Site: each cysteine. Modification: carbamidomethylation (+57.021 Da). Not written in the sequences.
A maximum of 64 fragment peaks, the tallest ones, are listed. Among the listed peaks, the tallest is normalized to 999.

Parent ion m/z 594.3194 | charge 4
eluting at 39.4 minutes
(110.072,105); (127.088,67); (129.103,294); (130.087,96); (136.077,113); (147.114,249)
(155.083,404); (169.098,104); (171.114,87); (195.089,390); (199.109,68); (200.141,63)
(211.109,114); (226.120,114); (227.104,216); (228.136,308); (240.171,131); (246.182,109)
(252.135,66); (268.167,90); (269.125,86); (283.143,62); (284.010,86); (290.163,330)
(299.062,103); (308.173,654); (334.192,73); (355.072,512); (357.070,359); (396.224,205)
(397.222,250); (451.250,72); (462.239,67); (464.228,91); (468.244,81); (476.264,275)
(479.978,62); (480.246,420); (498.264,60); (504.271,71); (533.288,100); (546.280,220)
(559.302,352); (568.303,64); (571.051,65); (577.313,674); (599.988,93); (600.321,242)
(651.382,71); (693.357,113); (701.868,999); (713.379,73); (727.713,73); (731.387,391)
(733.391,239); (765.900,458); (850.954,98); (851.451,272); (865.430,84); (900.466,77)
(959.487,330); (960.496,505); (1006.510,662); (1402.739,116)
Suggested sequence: HGIPATPGIGAPGNKPELYEEVK
Certainty: 99%
Not ruled out: none in contention
Mods: none; Elemental formula: C107H168N28O33; Intensity explained: 66%; Precursor neutral mass: 2373.248 Da
Matched peaks:
- 110.07: imm(H)
- 127.09: int PG-CO
- 129.10: y1-H2O
- 130.09: y1-NH3
- 136.08: imm(Y)
- 147.11: y1
- 155.08: int PG
- 169.10: int PA
- 171.11: int GI
- 195.09: b2
- 199.11: int TP
- 226.12: int GAP
- 227.10: int PE
- 228.14: int GIG
- 246.18: y2
- 268.17: int GIP
- 269.13: int PGN
- 283.14: int GAPG
- 290.16: b3-H2O
- 308.17: b3
- 396.22: int PGIGA
- 397.22: int PGNK
- 451.25: b10++
- 468.24: y12+++
- 476.26: b5
- 504.27: y4
- 559.30: b6-H2O
- 577.31: b6
- 599.99: y17+++
- 693.36: y12-NH3++
- 701.87: y12++
- 713.38: b8-H2O
- 731.39: b8
- 765.90: y14++
- 850.95: y16++
- 1006.51: y8
- 1402.74: y12

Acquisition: Derived from Homo sapiens. The peptide ions were fragmented by HCD.